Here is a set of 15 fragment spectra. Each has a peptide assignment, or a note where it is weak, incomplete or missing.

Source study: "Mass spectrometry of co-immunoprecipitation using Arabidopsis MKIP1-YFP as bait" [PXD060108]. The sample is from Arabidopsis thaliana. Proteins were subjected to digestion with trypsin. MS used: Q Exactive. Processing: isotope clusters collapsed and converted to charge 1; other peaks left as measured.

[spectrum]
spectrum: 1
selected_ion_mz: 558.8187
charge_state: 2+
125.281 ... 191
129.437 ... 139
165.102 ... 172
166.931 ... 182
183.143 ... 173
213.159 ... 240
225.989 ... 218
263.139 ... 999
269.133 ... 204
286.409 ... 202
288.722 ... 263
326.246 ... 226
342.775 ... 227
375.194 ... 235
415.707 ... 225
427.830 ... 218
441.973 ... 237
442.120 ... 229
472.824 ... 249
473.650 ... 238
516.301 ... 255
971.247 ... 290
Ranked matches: unassigned

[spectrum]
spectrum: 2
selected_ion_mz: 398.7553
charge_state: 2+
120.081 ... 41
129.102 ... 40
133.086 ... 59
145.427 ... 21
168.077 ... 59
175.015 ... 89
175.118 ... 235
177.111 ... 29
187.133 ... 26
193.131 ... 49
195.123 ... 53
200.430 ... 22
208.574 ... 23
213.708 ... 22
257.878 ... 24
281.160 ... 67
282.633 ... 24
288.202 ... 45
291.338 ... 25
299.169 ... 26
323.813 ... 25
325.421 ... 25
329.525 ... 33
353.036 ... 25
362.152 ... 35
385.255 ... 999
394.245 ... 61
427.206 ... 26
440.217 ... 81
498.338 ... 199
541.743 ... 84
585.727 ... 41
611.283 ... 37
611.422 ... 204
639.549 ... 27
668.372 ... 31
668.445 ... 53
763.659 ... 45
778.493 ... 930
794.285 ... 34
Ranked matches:
* QGLIPLR 99%
Monoisotopic mass: 795.4967 Da
Precursor error: -0.8 ppm
Intensity explained: 49%
Fragment annotation: 168.077 b2-H2O | 175.118 y1 | 281.160 b3-H2O | 288.202 y2 | 299.169 b3 | 385.255 y3 | 394.245 b4-H2O | 498.338 y4 | 611.422 y5 | 668.445 y6

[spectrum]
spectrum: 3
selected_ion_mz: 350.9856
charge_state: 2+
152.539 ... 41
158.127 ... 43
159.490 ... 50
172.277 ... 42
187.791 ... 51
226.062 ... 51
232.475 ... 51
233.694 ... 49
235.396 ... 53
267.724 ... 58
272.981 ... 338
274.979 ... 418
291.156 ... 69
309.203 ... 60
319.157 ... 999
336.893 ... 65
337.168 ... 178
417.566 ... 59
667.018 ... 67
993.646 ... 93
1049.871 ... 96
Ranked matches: not identified

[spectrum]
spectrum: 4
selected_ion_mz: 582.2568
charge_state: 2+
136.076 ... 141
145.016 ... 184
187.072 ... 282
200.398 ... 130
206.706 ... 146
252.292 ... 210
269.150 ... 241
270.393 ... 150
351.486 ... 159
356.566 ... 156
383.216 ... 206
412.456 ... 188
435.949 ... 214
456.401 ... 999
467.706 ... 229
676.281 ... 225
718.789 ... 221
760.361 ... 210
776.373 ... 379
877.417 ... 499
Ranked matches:
* GESNDVYSHR 60%
Fragment annotation: 136.076 imm. Y | 187.072 b2 | 776.373 y6

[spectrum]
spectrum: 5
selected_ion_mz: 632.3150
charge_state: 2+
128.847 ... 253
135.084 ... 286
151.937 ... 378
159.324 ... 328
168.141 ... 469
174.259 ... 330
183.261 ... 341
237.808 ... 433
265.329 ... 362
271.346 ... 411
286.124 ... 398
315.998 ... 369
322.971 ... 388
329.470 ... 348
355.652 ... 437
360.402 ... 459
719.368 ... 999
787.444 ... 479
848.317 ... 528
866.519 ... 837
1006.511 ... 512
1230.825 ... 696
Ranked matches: unknown

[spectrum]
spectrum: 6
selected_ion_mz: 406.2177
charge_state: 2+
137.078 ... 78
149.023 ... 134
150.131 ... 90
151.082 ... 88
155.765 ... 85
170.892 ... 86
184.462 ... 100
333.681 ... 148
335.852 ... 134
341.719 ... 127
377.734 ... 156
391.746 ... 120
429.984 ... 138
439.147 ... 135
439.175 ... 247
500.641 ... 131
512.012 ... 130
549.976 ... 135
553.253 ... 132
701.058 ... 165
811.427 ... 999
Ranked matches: unidentified

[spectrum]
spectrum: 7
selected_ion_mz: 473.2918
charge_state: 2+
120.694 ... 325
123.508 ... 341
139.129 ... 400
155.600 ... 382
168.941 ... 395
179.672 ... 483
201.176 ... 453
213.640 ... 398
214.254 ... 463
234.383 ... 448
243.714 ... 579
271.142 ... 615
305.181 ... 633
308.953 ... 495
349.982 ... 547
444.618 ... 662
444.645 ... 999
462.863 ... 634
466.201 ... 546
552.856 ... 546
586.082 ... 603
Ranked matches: unknown

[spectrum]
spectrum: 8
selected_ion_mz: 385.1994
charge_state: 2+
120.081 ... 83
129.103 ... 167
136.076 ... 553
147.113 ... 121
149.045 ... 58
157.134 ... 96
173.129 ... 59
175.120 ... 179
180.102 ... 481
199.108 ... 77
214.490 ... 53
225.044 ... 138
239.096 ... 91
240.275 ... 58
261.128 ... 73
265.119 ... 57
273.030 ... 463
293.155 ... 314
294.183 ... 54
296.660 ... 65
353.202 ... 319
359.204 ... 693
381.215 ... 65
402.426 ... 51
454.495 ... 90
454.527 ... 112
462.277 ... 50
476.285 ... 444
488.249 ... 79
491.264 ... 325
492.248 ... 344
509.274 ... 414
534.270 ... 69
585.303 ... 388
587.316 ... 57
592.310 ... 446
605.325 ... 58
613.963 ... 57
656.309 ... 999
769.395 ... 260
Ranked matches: unassigned

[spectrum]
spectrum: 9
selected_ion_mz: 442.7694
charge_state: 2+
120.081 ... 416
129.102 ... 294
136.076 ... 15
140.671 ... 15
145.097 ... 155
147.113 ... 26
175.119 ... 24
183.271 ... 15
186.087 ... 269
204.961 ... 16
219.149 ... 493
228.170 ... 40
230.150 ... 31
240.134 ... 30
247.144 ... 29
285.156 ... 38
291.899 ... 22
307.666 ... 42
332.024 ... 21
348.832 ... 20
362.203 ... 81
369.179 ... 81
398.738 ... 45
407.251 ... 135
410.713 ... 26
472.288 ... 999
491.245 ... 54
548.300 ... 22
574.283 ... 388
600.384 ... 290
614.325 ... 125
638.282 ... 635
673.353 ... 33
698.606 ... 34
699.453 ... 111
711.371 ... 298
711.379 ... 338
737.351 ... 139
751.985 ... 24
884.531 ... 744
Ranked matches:
* ANVKPLSR 85%
Monoisotopic mass: 883.5240 Da
Precursor error: +0.3 ppm
Intensity explained: 41%
Fragment annotation: 175.119 y1 | 186.087 b2 | 247.144 b5-NH3++ | 285.156 b3 | 398.738 y7-NH3++ | 407.251 y7++ | 472.288 y4 | 600.384 y5 | 699.453 y6 | 884.531 parent

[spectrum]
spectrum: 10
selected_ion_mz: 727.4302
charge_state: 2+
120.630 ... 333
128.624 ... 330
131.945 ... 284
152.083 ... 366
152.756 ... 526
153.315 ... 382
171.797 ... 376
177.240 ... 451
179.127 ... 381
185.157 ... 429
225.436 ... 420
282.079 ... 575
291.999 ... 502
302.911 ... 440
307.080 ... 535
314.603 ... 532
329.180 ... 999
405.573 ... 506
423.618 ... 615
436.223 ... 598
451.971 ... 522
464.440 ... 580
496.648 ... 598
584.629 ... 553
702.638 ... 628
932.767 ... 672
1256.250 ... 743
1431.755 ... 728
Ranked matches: no reliable match

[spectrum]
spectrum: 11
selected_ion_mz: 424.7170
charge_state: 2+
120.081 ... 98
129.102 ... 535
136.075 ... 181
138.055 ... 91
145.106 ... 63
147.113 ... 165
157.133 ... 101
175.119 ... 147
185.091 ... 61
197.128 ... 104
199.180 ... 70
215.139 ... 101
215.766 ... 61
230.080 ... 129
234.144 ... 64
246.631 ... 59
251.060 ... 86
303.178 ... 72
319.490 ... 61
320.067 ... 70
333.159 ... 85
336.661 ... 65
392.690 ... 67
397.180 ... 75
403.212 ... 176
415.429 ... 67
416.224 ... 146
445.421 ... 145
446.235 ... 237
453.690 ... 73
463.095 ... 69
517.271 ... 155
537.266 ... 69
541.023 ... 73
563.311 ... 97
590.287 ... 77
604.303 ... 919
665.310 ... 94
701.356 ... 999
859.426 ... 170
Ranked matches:
* FPSAPSSR 95%
Monoisotopic mass: 847.4188 Da
Precursor error: +0.7 ppm
Intensity explained: 42%
Fragment annotation: 120.081 imm. F | 175.119 y1 | 185.091 int PS | 446.235 y4 | 517.271 y5 | 604.303 y6 | 701.356 y7

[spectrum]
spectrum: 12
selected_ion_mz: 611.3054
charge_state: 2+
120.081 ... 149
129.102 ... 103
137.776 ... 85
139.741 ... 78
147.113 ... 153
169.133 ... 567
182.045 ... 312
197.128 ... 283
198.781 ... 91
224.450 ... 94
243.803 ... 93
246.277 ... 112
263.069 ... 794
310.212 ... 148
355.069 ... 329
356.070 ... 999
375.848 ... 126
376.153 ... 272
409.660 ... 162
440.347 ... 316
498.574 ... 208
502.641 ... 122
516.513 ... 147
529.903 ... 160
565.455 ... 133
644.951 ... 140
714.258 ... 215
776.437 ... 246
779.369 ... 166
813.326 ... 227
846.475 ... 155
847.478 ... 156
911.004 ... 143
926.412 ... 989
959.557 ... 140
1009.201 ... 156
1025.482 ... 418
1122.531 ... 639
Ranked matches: unknown

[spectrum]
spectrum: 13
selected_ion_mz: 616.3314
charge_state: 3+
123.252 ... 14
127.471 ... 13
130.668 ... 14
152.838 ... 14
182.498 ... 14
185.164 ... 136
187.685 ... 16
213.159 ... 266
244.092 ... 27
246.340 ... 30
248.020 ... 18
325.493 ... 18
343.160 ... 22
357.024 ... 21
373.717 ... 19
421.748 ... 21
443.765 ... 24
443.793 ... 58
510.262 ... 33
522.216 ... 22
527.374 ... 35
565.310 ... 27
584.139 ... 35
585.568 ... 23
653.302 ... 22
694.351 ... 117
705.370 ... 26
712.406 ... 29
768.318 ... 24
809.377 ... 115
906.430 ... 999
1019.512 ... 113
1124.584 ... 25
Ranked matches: not identified

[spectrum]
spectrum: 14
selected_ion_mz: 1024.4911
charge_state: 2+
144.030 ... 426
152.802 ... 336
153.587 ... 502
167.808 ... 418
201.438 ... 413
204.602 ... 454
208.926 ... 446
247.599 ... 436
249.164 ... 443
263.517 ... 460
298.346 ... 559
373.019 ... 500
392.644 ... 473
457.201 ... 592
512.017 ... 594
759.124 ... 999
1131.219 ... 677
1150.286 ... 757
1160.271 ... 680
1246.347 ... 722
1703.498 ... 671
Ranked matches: unknown

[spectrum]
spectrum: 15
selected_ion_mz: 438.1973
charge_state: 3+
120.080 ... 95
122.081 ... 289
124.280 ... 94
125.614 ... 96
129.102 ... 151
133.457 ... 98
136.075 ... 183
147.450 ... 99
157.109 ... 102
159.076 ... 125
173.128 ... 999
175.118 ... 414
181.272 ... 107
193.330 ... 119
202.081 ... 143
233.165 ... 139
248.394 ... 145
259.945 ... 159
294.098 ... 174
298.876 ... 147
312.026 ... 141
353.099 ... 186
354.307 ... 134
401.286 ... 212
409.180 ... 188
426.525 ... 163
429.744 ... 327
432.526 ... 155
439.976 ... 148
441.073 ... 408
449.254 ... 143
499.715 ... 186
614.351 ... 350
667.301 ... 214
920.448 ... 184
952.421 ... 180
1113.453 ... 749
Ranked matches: unassigned